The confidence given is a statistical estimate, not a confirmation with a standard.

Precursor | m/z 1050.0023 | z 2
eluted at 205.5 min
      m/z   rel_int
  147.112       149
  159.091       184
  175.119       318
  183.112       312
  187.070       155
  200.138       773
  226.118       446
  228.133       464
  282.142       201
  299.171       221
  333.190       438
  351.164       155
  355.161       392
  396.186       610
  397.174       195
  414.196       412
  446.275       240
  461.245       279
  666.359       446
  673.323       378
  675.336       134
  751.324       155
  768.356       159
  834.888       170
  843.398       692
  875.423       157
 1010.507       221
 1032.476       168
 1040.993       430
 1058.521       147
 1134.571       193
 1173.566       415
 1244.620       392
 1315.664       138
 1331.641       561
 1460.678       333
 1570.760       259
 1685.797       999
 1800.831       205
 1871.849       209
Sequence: QVADPQESAYNM[Carbamidomethyl]VYLWK
Reliability: 25%
Neutral mass: 2097.990 Da
Peak identities: {"y1": 147.11, "immonium W": 159.09, "int AD": 187.07, "a2": 200.14, "int PQ": 226.12, "b2": 228.13, "b3-NH3": 282.14, "b3": 299.17, "y2": 333.19, "int PQE": 355.16, "b4-H2O": 396.19, "b4-NH3": 397.17, "b4": 414.20, "y3": 446.28, "b7-NH3": 751.32, "b7": 768.36, "y13-NH3 2+": 834.89, "y13 2+": 843.40, "y7": 1010.51, "precursor-H2O 2+": 1040.99, "y8": 1173.57, "y9": 1244.62, "y10": 1331.64, "y11": 1460.68, "y13": 1685.80, "y14": 1800.83, "y15": 1871.85}

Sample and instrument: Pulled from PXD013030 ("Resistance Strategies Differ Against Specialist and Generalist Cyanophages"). Sample conditions: organism: Synechococcus; treatment: cyanophage infection. Cleaved with trypsin. Precursors were fragmented using HCD; instrument: Q Exactive.